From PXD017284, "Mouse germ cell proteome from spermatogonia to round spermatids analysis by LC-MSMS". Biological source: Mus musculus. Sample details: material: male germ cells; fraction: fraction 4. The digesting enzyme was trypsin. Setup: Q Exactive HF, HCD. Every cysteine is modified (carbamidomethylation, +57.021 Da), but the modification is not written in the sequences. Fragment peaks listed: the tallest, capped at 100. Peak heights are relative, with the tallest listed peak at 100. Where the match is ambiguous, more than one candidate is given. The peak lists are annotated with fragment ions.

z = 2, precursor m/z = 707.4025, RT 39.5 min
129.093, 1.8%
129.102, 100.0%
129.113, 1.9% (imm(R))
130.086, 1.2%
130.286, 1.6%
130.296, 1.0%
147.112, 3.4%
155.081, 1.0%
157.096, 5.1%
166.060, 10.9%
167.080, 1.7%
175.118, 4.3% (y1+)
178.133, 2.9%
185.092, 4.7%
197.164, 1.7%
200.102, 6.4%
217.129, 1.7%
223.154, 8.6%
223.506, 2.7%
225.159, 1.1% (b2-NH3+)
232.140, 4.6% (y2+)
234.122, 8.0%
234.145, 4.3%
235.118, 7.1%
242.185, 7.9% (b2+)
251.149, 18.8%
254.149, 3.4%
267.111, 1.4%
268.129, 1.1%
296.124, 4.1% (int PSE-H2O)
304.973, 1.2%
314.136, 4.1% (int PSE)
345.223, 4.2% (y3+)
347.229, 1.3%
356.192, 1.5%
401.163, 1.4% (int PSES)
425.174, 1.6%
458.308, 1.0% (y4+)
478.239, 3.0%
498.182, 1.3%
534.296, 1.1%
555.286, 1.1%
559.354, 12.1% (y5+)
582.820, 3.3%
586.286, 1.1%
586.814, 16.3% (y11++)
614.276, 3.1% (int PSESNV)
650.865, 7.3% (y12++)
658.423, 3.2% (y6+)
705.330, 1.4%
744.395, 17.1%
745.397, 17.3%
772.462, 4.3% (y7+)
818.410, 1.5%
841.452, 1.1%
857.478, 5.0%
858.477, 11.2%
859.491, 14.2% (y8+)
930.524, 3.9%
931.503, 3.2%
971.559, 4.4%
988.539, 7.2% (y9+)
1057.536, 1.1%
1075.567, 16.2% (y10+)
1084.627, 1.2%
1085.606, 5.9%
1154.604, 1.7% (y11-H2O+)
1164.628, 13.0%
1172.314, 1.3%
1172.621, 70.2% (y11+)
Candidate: IKPSESNVTILGR (0.99)
PTMs: none | Theoretical neutral mass: 1412.7987 Da | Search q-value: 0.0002 | Measured neutral mass: 1412.790 Da